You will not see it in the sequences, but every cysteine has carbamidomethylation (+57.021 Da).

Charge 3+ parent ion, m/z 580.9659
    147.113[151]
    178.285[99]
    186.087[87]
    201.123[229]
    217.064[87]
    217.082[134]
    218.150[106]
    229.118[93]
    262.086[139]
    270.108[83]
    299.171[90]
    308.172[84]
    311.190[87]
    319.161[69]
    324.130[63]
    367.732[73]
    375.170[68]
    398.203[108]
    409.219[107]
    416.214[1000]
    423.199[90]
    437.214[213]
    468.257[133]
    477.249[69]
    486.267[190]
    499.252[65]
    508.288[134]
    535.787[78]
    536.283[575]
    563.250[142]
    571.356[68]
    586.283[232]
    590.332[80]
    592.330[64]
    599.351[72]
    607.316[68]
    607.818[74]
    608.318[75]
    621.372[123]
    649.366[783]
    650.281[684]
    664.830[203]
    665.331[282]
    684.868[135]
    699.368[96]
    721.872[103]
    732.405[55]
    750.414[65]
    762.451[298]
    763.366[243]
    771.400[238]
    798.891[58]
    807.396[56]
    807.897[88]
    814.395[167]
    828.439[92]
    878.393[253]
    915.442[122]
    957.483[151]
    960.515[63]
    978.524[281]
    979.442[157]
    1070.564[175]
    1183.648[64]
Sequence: LDAHVLITDLSM[+15.9949]PGDK, 99%
Mods: oxidation on M12; Elemental formula: C75H125N19O26S; Protein match: Transcriptional regulatory protein RcsB (rcsB, P69409); Order not shown by the fragments: L1-D2, A3-H4, G14-D15
Peak assignments: 147.113 is y1, 201.123 is a2, 217.082 is int(TD), 229.118 is b2, 270.108 is int(PGD), 308.172 is int(AHV), 319.161 is y3, 324.130 is int(DAH), 398.203 is y4-H2O, 409.219 is a4, 416.214 is y4, 423.199 is int(DAHV), 437.214 is b4, 499.252 is y5-CH4SO, 508.288 is a5, 536.283 is b5, 563.250 is y5, 586.283 is y6-CH4SO, 621.372 is a6, 649.366 is b6, 650.281 is y6, 699.368 is y7-CH4SO, 762.451 is b7, 763.366 is y7, 814.395 is y8-CH4SO, 878.393 is y8, 915.442 is y9-CH4SO, 960.515 is b9-H2O, 978.524 is b9, 979.442 is y9

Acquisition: The sample under study is from Escherichia coli. The sample: run type: fraction series; strain: K12; material: affinity pull-down eluate from cell lysate; genotype: SPA-tagged nusG; treatment: anti-FLAG pull-down, bait NusG; extract: sulfo-SDA crosslinked tryptic peptides, peptide size exclusion fraction; fraction: SEC fraction 08. enzyme=trypsin. Which instrument? Orbitrap Fusion Lumos.